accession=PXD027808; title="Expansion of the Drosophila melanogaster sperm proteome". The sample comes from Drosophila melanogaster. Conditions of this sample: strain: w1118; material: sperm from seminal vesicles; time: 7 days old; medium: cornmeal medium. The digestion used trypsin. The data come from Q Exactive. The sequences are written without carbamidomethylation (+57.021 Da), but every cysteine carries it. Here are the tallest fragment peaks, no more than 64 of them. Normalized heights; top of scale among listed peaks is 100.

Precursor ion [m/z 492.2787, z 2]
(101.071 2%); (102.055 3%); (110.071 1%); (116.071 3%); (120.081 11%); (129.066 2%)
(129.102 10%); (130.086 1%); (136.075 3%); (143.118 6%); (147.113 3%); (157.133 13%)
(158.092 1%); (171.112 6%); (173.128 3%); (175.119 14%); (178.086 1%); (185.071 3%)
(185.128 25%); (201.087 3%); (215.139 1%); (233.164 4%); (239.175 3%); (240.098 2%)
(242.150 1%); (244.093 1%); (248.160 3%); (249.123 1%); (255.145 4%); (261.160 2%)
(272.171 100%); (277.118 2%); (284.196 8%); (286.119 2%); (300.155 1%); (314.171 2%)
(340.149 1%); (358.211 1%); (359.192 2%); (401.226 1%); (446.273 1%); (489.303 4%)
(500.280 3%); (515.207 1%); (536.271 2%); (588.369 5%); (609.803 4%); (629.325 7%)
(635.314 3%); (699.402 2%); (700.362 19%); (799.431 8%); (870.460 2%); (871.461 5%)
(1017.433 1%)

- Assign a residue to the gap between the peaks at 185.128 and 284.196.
  Difference 99.068, in line with valine (V) (residue mass 99.068).

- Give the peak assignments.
  175.119 is y1; 272.171 is y2; 500.280 is y4; 629.325 is y5; 700.362 is y6; 799.431 is y7; 870.460 is y8; 185.128 is b2; 284.196 is b3; 158.092 is y1-NH3; 255.145 is y2-NH3; 157.133 is a2; 143.118 is int(AV-CO); 171.112 is int(AV); 201.087 is int(AE); 242.150 is int(AVA); 300.155 is int(VAE); 314.171 is int(AEL); 102.055 is imm E

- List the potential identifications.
  1. LAVAELDPR	99%

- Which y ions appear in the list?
  y1, y2, y4, y5, y6, y7 and y8.